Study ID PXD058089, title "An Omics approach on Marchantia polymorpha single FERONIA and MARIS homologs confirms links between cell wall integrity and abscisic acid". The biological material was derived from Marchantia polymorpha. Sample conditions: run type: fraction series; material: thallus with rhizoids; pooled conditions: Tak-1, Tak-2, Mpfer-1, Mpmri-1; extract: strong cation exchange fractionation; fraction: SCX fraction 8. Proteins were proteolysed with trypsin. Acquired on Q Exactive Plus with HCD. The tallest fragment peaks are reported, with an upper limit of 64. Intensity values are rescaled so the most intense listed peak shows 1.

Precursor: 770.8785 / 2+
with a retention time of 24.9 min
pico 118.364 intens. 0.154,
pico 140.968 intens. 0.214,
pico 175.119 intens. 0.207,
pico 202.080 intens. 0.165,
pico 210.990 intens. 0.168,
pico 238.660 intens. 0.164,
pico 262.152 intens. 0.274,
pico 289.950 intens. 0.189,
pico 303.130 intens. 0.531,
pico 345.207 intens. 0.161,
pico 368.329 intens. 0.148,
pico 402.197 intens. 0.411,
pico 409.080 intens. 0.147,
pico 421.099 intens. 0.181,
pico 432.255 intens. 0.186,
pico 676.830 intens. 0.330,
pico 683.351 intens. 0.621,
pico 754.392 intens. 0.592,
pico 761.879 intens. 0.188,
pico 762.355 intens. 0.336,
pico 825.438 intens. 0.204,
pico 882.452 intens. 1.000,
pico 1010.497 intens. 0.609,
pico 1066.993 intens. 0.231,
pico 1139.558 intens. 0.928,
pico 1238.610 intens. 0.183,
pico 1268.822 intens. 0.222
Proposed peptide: TSNVEQGAAGGHGLSR, 0.99
Precursor error: +2.2 ppm
Bonds covered: 11 of 15
Explained peaks:
175.119,y1
262.152,y2
432.255,y4
683.351,y7
754.392,y8
825.438,y9
882.452,y10
1010.497,y11
1139.558,y12
1238.610,y13
676.830,y14++
303.130,b3
402.197,b4
761.879,precursor-H2O++
762.355,precursor-NH3++
202.080,int SN